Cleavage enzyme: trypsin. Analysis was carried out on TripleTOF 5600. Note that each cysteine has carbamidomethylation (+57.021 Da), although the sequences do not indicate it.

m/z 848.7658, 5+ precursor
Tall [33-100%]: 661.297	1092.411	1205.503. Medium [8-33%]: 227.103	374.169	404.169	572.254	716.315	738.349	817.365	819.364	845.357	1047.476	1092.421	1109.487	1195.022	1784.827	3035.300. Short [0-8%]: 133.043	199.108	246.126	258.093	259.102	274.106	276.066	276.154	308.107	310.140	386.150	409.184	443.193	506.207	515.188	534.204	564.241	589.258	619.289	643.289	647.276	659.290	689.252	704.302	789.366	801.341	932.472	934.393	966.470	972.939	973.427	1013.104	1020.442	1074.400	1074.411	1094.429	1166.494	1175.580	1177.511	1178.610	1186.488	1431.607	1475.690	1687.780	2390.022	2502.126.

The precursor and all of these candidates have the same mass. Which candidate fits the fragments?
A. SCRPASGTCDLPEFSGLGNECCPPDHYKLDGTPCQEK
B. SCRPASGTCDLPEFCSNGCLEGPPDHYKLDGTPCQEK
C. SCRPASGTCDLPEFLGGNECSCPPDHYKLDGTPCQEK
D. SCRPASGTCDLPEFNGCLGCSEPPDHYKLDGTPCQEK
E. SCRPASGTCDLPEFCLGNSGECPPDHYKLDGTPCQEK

SCRPASGTCDLPEFCLGNSGECPPDHYKLDGTPCQEK, option E. Per candidate, the matched b and y ions number 22 for A, 22 for B, 22 for C, 22 for D and 26 for E.

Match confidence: 0.99
Assignments:
133.043: Imm-C(cam)
199.108: TP internal
227.103: PE internal
258.093: CP internal
259.102: GNS internal
276.066: CD internal
276.154: y2
308.107: FC internal
310.140: PPD internal
374.169: PEF internal
386.150: PCQ internal
404.169: b3
409.184: b8++
515.188: PCQE internal
534.204: PEFC internal
564.241: y4
572.254: b5
643.289: y5-H2O
659.290: b6
661.297: y5
704.302: PEFCLG internal
716.315: b7
738.349: y12++
789.366: a8
801.341: y7-H2O
817.365: b8
819.364: y7
845.357: precursor-NH3^5
934.393: y8
972.939: y16++
1047.476: y9
1074.411: b10-H2O
1092.421: b10
1109.487: y19++
1166.494: y20++
1175.580: y10
1177.511: a11
1186.488: y21-NH3++
1195.022: y21++
1205.503: b11
1431.607: b13
1475.690: y12
1687.780: y14
1784.827: y15
2502.126: y22
3035.300: y26